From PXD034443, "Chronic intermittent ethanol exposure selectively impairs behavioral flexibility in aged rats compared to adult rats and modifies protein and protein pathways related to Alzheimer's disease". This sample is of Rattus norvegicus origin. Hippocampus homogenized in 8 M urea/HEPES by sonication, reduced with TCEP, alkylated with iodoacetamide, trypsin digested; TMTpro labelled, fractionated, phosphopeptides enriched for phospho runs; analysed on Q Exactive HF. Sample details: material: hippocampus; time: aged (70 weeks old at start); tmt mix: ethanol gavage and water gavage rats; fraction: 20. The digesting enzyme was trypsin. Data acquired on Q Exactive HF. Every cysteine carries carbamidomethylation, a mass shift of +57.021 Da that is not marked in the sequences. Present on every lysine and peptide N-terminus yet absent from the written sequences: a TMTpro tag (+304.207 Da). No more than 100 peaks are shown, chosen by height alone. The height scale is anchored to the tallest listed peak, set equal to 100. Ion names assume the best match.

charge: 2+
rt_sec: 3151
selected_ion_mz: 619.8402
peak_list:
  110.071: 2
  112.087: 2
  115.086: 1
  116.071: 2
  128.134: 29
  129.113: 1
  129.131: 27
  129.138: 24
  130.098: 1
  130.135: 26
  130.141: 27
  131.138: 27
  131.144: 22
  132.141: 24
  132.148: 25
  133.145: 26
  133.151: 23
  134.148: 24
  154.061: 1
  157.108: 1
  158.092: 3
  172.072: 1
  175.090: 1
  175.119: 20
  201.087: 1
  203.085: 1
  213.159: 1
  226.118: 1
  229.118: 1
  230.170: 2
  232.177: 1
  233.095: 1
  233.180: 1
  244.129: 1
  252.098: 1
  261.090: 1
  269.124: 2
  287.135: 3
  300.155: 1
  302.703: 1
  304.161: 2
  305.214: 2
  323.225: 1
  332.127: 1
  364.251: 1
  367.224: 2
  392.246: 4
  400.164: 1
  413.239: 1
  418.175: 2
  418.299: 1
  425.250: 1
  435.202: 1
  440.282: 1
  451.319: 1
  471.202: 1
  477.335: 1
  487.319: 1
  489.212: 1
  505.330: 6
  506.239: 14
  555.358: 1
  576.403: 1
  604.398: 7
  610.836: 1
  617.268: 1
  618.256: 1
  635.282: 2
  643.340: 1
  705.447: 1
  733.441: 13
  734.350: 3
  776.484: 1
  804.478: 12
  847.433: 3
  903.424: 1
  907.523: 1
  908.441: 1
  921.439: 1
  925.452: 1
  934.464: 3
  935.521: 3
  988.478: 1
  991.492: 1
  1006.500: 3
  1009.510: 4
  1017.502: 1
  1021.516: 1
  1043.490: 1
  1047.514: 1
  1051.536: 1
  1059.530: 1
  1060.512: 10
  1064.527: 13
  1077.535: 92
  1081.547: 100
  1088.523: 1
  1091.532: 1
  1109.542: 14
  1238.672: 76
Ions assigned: 1238.672 (parent), 128.134 (reporter ion), 131.138 (reporter ion), 129.131 (reporter ion), 130.141 (reporter ion), 130.135 (reporter ion), 133.145 (reporter ion), 132.148 (reporter ion), 134.148 (reporter ion), 129.138 (reporter ion), 132.141 (reporter ion), 133.151 (reporter ion), 131.144 (reporter ion), 175.119 (y1), 506.239 (y4), 733.441 (b4), 804.478 (b5), 604.398 (b3), 505.330 (b2), 392.246 (b1), 734.350 (y6), 935.521 (b6), 847.433 (y7), 158.092 (y1-NH3), 287.135 (y2-NH3), 418.175 (y3-NH3), 635.282 (y5), 304.161 (y2), 112.087 (R-NH3 immonium), 305.214 (intact tag), 435.202 (y3), 489.212 (y4-NH3), 705.447 (a4), 300.155 (int(VEA)), 610.836 (parent-H2O²⁺), 477.335 (a2), 776.484 (a5), 332.127 (int(EAM)), 576.403 (a3), 157.108 (y1-H2O), 413.239 (int(IVEA)), 907.523 (a6), 364.251 (a1), 487.319 (b2-H2O), 617.268 (y5-H2O), 129.113 (R immonium)
Proposed sequence: SIVEAMER (confidence 0.99)
PTMs: only the fixed ones
Theoretical neutral mass: 1237.6661 Da
Mass error: -0.2 ppm
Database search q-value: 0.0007